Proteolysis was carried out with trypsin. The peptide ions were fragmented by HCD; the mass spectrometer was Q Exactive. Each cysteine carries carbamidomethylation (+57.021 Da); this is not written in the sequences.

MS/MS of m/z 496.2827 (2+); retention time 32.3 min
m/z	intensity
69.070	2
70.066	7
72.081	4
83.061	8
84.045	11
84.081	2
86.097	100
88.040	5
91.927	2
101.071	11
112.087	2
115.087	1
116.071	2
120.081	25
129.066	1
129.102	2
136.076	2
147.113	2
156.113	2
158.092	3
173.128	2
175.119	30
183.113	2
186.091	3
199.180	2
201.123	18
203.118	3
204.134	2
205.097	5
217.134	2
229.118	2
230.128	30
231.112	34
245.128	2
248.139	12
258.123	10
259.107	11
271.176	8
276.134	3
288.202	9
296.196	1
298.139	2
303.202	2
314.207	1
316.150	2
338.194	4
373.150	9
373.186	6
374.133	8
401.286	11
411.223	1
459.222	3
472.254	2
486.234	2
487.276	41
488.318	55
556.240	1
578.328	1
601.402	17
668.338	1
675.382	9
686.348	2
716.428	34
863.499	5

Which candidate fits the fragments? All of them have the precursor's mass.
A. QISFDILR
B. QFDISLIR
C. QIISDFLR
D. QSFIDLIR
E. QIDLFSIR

(B)

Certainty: 99%
Labelled peaks: 175.119 y1+, 288.202 y2+, 401.286 y3+, 488.318 y4+, 601.402 y5+, 716.428 y6+, 863.499 y7+, 276.134 b2+, 158.092 y1-NH3+, 271.176 y2-NH3+, 258.123 b2-H2O+, 259.107 b2-NH3+, 373.150 b3-H2O+, 374.133 b3-NH3+, 486.234 b4-H2O+, 686.348 b6-H2O+, 101.071 a1+, 248.139 a2+, 487.276 p-H2O++, 173.128 int(IS-CO), 183.113 int(IS-H2O), 201.123 int(IS), 229.118 int(DI), 296.196 int(ISL-H2O), 298.139 int(DIS-H2O), 314.207 int(ISL), 316.150 int(DIS), 84.045 Q-NH3 immonium, 86.097 L/I immonium, 88.040 D immonium, 112.087 R-NH3 immonium, 120.081 F immonium